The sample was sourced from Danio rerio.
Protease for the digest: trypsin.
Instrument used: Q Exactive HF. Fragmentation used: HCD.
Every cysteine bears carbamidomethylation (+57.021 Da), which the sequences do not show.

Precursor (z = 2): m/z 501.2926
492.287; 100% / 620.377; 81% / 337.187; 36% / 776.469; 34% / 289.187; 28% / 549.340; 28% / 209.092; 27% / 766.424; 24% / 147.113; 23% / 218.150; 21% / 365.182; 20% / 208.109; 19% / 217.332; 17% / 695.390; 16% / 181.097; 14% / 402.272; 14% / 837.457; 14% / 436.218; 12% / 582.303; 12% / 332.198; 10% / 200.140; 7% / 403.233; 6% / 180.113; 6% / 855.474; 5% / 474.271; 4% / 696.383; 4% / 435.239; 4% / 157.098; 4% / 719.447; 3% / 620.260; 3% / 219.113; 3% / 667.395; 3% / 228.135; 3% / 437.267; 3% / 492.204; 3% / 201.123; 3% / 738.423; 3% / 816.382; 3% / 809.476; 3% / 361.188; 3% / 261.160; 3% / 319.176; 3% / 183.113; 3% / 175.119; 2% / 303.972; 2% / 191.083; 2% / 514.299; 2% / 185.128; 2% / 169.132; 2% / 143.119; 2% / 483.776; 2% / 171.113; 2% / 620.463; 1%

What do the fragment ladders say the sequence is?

The precursor ion at m/z 501.2926 carries charge 2+, so its neutral mass is 1000.571 Da.

The y ions, taken from the C-terminus, build up from water plus a proton (19.018):
y1 147.113: +128.095 = K
y2 218.150: +71.037 = A
y3 289.187: +71.037 = A
y4 402.272: +113.085 = L/I
y5 549.340: +147.068 = F
y6 620.377: +71.037 = A
y7 719.447: +99.070 = V
y8 776.469: +57.022 = G
MH+ exceeds the last y ion by 225.11, corresponding to maybe P + Q; order not shown

Putting the steps together: {225.11}GVAFLAAK. This is not a full sequence. Any L could be I.

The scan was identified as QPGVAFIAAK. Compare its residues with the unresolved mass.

Gap 225.11 -> QP (225.111)
Whole peptide: calculated 1000.571 Da, measured 1000.571.

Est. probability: 99%
Assigned peaks: internal VA-CO (143.12) | y1 (147.11) | internal GV (157.10) | internal VA (171.11) | internal IA (185.13) | y2-H2O (200.14) | y2-NH3 (201.12) | b2-H2O (208.11) | b2-NH3 (209.09) | y2 (218.15) | internal AF (219.11) | internal GVA (228.14) | internal FI (261.16) | y3 (289.19) | internal AFI (332.20) | b4-NH3 (365.18) | y4 (402.27) | internal AFIA (403.23) | b5-H2O (435.24) | b5-NH3 (436.22) | y9²⁺ (437.27) | precursor-H2O²⁺ (492.29) | y5 (549.34) | b6-H2O (582.30) | y6 (620.38) | b7-H2O (695.39) | y7 (719.45) | b8-H2O (766.42) | y8 (776.47) | b9-H2O (837.46) | b9 (855.47)